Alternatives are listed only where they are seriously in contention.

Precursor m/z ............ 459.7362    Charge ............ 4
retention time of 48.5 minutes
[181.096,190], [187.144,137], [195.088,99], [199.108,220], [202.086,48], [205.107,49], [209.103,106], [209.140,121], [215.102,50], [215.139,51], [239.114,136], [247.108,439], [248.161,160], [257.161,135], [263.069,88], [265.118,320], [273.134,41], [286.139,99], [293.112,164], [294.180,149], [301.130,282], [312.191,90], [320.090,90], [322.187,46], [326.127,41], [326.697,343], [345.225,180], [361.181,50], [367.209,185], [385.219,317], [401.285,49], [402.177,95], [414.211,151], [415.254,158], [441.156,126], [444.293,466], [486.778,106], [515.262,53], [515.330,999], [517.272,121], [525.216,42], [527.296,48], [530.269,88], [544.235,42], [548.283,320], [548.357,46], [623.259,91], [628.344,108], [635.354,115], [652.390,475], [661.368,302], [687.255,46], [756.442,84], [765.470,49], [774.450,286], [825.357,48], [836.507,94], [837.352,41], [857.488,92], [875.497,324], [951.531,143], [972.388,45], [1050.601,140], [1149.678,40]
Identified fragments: 247.108 (b2) | 257.161 (y2-NH3) | 286.139 (internal VDA) | 320.090 (internal M(ox)DG) | 322.187 (internal AIH) | 326.127 (internal GMH) | 326.697 (y6²⁺) | 345.225 (y3) | 441.156 (internal DGMH) | 444.293 (y4) | 515.330 (y5) | 623.259 (b6-CH4SO) | 635.354 (y6-NH3) | 652.390 (y6) | 687.255 (b6) | 765.470 (y7) | 836.507 (y8) | 951.531 (y9) | 1050.601 (y10) | 1149.678 (y11)
Potential peptides:
1) VM(ox)DGMHVVDAIHAVAVR: fairly high
2) VMDGM(ox)HVVDAIHAVAVR: very low
Formula: C78H130N24O23S2; Calculated mass: 1834.9182 Da; Backbone bonds with an ion: 10 of 16; Protein: Cyclophilin type peptidyl-prolyl cis-trans isomerase (LMXM_01_0220, E9AJA8); Protein positions: 297-313; Measured neutral mass: 1834.916 Da; Order taken from the database: V1-M2, D3-H6, A15-R17
Probably co-isolated: EYLPTIIYHTK, charge 3, m/z 459.92; its peaks: 248.161 (y2) | 293.112 (b2) | 385.219 (y3) | 548.283 (y4) | 661.368 (y5) | 774.450 (y6) | 875.497 (y7)

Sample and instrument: The sample was prepared from Leishmania mexicana MHOM/GT/2001/U1103. Experimental condition: strain: MHOM/GT/2001/U1103 Cas9 T7; material: flagellar skeletons (axonemes) of promastigotes; genotype: parental (Cas9 T7); extract: detergent- and salt-insoluble flagellar skeleton fraction. For digestion, trypsin was used. Recorded with HCD fragmentation (instrument: Q Exactive).